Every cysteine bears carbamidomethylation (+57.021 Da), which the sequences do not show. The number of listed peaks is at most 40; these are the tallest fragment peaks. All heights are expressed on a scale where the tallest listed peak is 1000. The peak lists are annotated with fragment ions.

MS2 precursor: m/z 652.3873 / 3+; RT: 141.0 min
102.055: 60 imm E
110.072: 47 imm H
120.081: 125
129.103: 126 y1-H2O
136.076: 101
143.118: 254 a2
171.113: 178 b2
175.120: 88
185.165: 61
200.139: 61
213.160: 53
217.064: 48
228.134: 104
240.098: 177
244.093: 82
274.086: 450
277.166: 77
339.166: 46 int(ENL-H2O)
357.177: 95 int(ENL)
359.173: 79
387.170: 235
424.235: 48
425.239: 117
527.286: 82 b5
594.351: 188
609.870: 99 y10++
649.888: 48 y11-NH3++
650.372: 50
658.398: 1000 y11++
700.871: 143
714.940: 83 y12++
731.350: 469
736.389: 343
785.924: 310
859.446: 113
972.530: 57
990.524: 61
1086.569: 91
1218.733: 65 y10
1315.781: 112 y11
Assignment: AVENLIPPVQHILLDRK [0.90]
PTMs: none; Formula: C89H151N25O24; Explained intensity: 38%; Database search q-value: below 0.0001; Species: Homo sapiens; Observed mass: 1954.140 Da; Order not fixed by the main ion series: A1-V2, E3-L5, P8-K17

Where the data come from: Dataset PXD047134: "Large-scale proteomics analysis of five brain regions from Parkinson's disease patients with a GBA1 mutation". The sample originates from Homo sapiens. Conditions of this sample: material: brain tissue; clinical group: idiopathic Parkinson's disease. Proteins were cut into peptides with trypsin. Instrument: Q Exactive HF, HCD.